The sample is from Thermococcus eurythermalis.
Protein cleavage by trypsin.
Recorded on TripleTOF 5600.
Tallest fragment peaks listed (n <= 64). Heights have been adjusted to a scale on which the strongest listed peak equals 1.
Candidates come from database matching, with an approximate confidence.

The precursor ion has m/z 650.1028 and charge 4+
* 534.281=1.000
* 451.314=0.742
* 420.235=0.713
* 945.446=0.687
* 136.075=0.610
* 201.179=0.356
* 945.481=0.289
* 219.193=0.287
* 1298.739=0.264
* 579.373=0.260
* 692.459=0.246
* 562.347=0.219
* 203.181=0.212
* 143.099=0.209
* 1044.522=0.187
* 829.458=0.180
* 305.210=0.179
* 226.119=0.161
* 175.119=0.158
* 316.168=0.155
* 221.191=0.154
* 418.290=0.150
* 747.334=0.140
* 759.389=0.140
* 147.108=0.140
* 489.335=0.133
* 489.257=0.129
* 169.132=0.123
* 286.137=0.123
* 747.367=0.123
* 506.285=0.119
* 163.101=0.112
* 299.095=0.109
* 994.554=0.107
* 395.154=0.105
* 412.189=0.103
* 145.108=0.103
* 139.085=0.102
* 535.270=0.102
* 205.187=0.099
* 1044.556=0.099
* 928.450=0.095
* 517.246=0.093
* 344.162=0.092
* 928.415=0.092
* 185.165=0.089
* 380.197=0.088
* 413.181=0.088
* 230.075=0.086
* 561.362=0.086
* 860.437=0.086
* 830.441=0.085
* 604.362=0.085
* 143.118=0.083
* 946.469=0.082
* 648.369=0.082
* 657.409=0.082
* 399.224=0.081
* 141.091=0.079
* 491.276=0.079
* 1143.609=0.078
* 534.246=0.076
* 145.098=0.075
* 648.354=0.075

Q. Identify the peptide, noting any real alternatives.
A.
1. [+304.2054]-DNPQADVVIGIDNSYLQK[+304.2054] - 99%

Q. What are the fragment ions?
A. 534.28 = b(2)+; 451.31 = y(1)+; 420.24 = b(1)+; 945.45 = b(6)+; 136.08 = Imm-Y; 579.37 = y(2)+; 692.46 = y(3)+; 562.35 = y(2)-NH3+; 1044.52 = b(7)+; 305.21 = tag ion; 226.12 = int(PQ); 759.39 = b(4)+; 286.14 = int(ADV); 506.29 = a(2)+; 517.25 = b(2)-NH3+; 928.42 = b(6)-NH3+; 230.08 = int(DN); 561.36 = y(2)-H2O+; 830.44 = b(5)+; 399.22 = int(IGID); 1143.61 = b(8)+